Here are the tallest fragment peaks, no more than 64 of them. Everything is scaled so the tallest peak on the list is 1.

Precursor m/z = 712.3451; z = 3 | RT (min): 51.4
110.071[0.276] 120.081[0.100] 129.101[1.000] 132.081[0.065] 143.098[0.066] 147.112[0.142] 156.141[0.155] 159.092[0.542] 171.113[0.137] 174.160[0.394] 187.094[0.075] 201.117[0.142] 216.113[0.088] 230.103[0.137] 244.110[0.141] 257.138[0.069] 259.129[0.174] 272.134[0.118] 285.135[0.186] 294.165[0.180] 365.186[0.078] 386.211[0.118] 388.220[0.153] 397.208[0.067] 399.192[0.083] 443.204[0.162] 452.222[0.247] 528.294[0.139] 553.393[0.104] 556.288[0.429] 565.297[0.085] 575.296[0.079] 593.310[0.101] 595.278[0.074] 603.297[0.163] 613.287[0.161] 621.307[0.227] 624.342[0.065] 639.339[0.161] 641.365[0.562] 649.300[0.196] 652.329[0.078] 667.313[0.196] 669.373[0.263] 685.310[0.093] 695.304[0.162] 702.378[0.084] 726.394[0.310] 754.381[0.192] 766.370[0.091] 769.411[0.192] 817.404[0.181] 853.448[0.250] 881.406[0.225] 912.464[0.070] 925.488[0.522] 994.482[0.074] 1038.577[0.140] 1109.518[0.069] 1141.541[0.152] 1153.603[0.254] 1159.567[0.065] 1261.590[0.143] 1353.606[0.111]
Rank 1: HFSALIGWNDLDNSISAM[+15.9949]K [99%]
Precursor mass error: -0.9 ppm | Cleavages seen: 15 of 18 | Neutral mass: 2134.013 Da | Residues the ladder does not order: H1-F2, S3-A4, A17-M18
Fragment ions:
immonium H	110.071
immonium F	120.081
y1-H2O	129.101
y1	147.112
immonium W	159.092
a2	257.138
b2	285.135
y3	365.186
y4-CH4SO	388.220
b4	443.204
y4	452.222
a5	528.294
b5	556.288
y5	565.297
y6	652.329
b6	669.373
y7-CH4SO	702.378
b7	726.394
y7	766.370
y8-CH4SO	817.404
y8	881.406
b8	912.464
y9	994.482
y10	1109.518
b10	1141.541
y11-CH4SO	1159.567

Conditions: Enzyme: trypsin.